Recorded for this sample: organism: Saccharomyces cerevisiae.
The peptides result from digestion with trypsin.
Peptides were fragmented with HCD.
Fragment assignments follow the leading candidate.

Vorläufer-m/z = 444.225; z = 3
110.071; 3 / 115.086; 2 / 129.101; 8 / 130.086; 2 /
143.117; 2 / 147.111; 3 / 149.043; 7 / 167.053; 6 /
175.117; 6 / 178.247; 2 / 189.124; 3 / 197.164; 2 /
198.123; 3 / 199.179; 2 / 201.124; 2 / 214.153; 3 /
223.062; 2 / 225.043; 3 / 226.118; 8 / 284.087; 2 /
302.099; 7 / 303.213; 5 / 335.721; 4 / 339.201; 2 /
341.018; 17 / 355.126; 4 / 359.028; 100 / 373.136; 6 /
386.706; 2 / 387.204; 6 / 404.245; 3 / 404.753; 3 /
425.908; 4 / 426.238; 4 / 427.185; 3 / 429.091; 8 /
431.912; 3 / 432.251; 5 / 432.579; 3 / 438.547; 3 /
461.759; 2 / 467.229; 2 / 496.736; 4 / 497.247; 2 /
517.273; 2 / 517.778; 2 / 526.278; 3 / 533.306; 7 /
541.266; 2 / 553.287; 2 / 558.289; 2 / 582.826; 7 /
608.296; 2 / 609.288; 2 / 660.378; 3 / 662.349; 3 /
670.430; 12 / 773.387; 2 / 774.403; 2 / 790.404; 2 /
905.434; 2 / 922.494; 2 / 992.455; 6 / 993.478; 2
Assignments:
y(1)	175.12
a(2)	198.12
b(2)	226.12
y(2)	303.21
b(3)	339.20
int DQE-H2O	355.13
int DQE	373.14
y(6)-H2O(2+)	386.71
b(4)	426.24
y(3)	432.25
prec-NH3(3+)	438.55
y(8)(2+)	496.74
y(4)	533.31
b(5)	541.27
y(9)(2+)	553.29
y(10)-H2O(2+)	608.30
y(5)	662.35
y(6)-NH3	773.39
y(6)	790.40
y(7)	905.43
y(8)	992.46
Best hit: PQISDQETEKR (prob. 99%)
Formula: C54H91N17O22; Matched intensity: 24%; Cleavages seen: 9 of 10; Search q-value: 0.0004